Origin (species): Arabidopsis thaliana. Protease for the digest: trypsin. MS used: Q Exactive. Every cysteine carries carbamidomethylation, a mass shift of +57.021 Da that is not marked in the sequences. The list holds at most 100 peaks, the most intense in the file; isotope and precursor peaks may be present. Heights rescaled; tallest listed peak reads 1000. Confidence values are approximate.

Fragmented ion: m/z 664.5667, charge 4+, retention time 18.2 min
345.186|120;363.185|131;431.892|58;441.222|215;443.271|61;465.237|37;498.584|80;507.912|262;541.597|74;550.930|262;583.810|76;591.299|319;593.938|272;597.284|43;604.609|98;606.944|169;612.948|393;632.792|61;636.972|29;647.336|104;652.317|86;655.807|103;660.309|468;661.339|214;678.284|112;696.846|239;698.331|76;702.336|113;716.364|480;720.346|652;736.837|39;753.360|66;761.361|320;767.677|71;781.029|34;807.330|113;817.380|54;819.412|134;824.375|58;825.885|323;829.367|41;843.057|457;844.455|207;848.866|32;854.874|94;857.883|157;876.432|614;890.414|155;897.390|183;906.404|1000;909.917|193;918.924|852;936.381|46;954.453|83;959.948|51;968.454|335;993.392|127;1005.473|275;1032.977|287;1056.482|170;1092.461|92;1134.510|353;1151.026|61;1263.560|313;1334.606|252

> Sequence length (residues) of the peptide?
The peptide has 26 residues.

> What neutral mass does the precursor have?
It comes to 2654.238 Da, via (m/z − 1.00728) × 4.

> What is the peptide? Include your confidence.
KGGLSTGDKPGGEHAEEEGVEIDESK
Confidence: 99%

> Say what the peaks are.
363.19: y3
441.22: b14^3
507.91: b16^3
550.93: b17^3
591.30: y5
593.94: b18^3
604.61: y17^3
612.95: b19^3
652.32: b14-H2O^2
660.31: precursor-NH3^4
661.34: b14^2
696.85: b15^2
702.34: y6-H2O
716.36: b8
720.35: y6
761.36: b16^2
817.38: b17-NH3^2
819.41: y7
825.89: b17^2
829.37: y15^2
843.06: y25^3
844.46: b9
848.87: y16-H2O^2
857.88: y16^2
876.43: y8
890.41: b18^2
897.39: y17-H2O^2
906.40: y17^2
909.92: b19-H2O^2
918.92: b19^2
959.95: b20-NH3^2
968.45: b20^2
1005.47: y9
1032.98: b21^2
1056.48: y20^2
1134.51: y10
1263.56: y11
1334.61: y12

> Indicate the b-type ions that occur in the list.
b8, b9, b14, b15, b16, b17, b18, b19, b20 and b21.

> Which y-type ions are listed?
y3, y5, y6, y7, y8, y9, y10, y11, y12, y15, y16, y17, y20 and y25.

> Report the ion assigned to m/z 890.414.
The peak at m/z 890.414 belongs to b18^2, i.e. the first 18 residues (KGGLSTGDKPGGEHAEEE), charge 2+.